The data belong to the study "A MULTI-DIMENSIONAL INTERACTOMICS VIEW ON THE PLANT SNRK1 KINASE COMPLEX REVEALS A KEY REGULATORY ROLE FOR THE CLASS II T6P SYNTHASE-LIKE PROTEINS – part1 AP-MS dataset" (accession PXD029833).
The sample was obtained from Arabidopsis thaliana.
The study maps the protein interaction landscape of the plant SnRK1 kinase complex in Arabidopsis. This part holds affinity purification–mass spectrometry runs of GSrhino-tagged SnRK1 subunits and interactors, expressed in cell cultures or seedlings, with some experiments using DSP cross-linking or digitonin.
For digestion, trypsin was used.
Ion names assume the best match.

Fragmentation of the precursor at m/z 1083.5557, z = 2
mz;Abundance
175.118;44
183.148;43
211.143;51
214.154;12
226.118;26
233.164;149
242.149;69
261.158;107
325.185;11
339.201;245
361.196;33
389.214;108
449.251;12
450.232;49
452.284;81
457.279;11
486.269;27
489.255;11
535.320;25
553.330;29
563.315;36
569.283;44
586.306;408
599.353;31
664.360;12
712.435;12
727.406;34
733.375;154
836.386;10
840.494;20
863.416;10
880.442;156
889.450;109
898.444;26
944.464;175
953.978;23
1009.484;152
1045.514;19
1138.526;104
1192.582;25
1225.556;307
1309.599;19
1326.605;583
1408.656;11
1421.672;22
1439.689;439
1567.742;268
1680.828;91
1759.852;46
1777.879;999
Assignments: 175.118 y1 | 361.196 y2 | 489.255 y3 | 586.306 y4 | 733.375 y5 | 880.442 y6 | 1009.484 y7 | 1138.526 y8 | 1225.556 y9 | 1326.605 y10 | 1439.689 y11 | 1567.742 y12 | 1680.828 y13 | 1777.879 y14 | 889.450 y14++ | 261.158 b2 | 389.214 b3 | 486.269 b4 | 599.353 b5 | 727.406 b6 | 840.494 b7 | 569.283 y4-NH3 | 863.416 y6-NH3 | 1421.672 y11-H2O | 944.464 y15-H2O++ | 233.164 a2 | 183.148 internal PL-CO | 211.143 internal PL | 214.154 internal LQ-CO | 226.118 internal QP | 242.149 internal LQ | 339.201 internal LQP | 452.284 internal LQPL | 553.330 internal PLQLT
Proposed sequence: FLQPLQLTSEEFFPQWR
Conf.: near certain
Lower-ranked matches: none found
PTMs: none
Precursor error: +1.0 ppm
Share of listed intensity explained: 94%
Backbone bonds with an ion: 15 of 16